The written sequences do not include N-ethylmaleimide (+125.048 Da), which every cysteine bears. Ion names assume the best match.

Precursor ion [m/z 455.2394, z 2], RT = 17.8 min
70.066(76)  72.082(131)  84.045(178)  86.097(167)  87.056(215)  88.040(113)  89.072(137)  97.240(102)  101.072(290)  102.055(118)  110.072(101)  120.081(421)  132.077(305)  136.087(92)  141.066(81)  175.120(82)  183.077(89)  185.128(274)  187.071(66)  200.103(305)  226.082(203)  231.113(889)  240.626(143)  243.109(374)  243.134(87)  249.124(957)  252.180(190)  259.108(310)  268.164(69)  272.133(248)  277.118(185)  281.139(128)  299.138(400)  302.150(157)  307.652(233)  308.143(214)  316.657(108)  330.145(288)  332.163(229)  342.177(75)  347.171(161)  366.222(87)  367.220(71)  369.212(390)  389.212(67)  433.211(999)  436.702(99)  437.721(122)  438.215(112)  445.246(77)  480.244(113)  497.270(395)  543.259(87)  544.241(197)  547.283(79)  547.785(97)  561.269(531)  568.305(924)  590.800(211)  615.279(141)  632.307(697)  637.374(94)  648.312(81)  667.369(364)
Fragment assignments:
252.18: y2
366.22: y3
568.31: y5
667.37: y6
243.11: b2
342.18: b3
226.08: b2-NH3
87.06: a1
70.07: imm(P)
72.08: imm(V)
84.05: imm(Q-NH3)
101.07: imm(Q)
Peptide matches: {"NQVAMNPK(+8)": "99%"}
Modifications: a heavy SILAC label on K8
Theoretical neutral mass: 908.4629 Da
Explained intensity: 21%
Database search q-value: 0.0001
Neutral mass: 908.464 Da

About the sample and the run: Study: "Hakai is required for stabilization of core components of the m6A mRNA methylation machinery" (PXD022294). This sample is of Drosophila melanogaster origin. The protease here was trypsin. The peptide ions were fragmented by HCD; the mass spectrometer was Q Exactive Plus.